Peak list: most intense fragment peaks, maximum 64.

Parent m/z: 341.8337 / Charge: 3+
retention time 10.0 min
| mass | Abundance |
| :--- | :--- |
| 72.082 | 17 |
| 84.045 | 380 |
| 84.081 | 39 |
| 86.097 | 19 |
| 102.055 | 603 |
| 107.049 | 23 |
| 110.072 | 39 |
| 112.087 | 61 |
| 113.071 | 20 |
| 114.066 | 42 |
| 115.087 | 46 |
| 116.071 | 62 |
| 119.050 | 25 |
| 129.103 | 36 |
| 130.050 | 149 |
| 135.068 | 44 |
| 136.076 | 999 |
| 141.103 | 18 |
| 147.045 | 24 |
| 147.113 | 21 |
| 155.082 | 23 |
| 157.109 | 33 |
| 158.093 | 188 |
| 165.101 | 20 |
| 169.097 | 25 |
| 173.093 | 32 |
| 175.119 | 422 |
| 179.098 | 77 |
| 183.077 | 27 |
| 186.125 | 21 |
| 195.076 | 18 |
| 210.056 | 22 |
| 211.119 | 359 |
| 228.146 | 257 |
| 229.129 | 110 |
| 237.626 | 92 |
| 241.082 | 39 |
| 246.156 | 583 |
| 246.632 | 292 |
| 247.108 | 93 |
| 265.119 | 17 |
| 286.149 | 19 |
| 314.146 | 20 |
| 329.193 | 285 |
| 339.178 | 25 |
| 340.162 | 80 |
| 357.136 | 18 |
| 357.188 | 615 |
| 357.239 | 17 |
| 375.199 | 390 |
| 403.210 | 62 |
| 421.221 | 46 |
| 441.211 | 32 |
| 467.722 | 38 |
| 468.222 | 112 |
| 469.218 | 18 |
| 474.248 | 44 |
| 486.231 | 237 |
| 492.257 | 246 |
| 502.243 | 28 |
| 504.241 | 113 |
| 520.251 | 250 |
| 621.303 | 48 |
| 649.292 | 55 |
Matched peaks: 175.119 (y1), 246.156 (y2), 375.199 (y3), 504.241 (y4), 228.146 (b2), 357.188 (b3), 179.098 (b3^2+), 520.251 (b4), 649.292 (b5), 157.109 (y1-H2O), 158.093 (y1-NH3), 229.129 (y2-NH3), 486.231 (y4-H2O), 467.722 (y7-H2O^2+), 211.119 (b2-NH3), 339.178 (b3-H2O), 340.162 (b3-NH3), 502.243 (b4-H2O), 329.193 (a3), 492.257 (a4), 621.303 (a5), 286.149 (int(RE)), 84.045 (imm E-H2O), 102.055 (imm E), 112.087 (imm R-NH3), 136.076 (imm Y)
Best candidate: AREYEEAR - 0.99
Modifications: none
Molecular formula: C42H66N14O16
Calculated monoisotopic mass: 1022.4781 Da
Intensity explained: 79%
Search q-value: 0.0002
Residues the ladder does not order: A1-R2

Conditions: The study's record names Caenorhabditis elegans and Homo sapiens. For digestion, trypsin was used. Instrument: Q Exactive HF; fragmentation: HCD.